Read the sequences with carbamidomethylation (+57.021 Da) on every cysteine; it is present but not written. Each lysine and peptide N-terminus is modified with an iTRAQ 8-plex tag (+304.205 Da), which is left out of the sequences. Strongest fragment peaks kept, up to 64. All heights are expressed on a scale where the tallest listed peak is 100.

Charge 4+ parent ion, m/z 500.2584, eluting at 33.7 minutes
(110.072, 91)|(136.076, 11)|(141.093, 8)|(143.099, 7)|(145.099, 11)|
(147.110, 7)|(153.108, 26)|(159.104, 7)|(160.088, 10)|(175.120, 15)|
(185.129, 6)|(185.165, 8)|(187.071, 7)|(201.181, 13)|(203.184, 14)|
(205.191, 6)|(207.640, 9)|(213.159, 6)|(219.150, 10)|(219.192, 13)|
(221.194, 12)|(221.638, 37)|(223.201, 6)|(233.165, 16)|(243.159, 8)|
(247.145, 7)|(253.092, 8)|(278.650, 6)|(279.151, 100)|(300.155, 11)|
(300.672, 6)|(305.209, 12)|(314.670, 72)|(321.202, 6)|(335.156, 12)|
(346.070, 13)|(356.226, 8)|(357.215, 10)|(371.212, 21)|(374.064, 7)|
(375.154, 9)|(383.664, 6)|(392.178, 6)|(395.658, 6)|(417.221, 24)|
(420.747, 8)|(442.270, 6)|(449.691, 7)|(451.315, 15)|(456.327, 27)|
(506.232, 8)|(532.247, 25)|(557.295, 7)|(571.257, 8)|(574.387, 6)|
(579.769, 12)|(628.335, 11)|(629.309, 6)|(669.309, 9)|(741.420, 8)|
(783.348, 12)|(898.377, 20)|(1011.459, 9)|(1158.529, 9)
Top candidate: HDALVFIDNHDNQR - 0.99
Theoretical neutral mass: 1997.0022 Da
Error: +1.2 ppm
Share of listed intensity explained: 66%
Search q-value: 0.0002
Measured neutral mass: 1997.004 Da
Peak identities: 110.072 immonium H, 175.120 y1, 185.129 internal-AL, 185.165 internal-LV-28, 187.071 internal-DA, 213.159 internal-LV, 219.150 internal-VF-28, 221.638 b1^2, 247.145 internal-VF, 253.092 internal-HD, 279.151 b2^2, 300.155 internal-DAL, 314.670 b3^2, 335.156 y5^2, 371.212 b4^2, 383.664 y6-17^2, 392.178 y6^2, 417.221 y3, 420.747 b5^2, 442.270 b1, 449.691 y7^2, 506.232 y8^2, 532.247 y4, 557.295 b2, 571.257 y9-17^2, 579.769 y9^2, 628.335 b3, 629.309 y10^2, 669.309 y5, 741.420 b4, 783.348 y6, 898.377 y7, 1011.459 y8, 1158.529 y9

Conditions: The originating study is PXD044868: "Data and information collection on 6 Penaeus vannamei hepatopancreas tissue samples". Species: Penaeus vannamei. Protease: trypsin. Tandem mass spectra were obtained on Q Exactive HF.